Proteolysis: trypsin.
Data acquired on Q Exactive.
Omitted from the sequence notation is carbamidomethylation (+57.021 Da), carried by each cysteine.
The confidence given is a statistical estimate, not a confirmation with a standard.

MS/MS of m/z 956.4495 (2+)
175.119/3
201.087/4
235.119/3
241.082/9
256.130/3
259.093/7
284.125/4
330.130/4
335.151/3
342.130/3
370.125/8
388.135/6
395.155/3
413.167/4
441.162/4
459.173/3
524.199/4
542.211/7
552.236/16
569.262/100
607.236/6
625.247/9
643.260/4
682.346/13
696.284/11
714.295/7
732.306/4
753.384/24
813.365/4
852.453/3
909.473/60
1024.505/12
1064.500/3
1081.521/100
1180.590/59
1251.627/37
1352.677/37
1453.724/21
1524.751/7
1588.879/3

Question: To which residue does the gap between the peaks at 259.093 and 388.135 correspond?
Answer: The gap comes to 129.042. The residue that fits is glutamate (E), residue mass 129.043.

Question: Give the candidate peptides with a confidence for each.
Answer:
* EEEATTAVGDGVAIPHCR (0.99)

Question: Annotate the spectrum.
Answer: y1 175.12, internal EA 201.09, internal PH 235.12, b2-H2O 241.08, b2 259.09, internal EEA 330.13, y2 335.15, b3-H2O 370.13, b3 388.14, b4-H2O 441.16, b4 459.17, b5-H2O 542.21, y4-NH3 552.24, y4 569.26, b6-H2O 643.26, y5 682.35, b7-H2O 714.30, b7 732.31, y6 753.38, b8-H2O 813.37, y7 852.45, y8 909.47, y9 1024.51, y10-NH3 1064.50, y10 1081.52, y11 1180.59, y12 1251.63, y13 1352.68, y14 1453.72, y15 1524.75

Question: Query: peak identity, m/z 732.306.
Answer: Peak at m/z 732.306, assigned b7: the first 7 residues (EEEATTA), charge 1+.

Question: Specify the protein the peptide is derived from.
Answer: PTS fructose transporter subunit IIC (fruA, A0A0B7GV04, Treponema phagedenis), residues 52 to 69.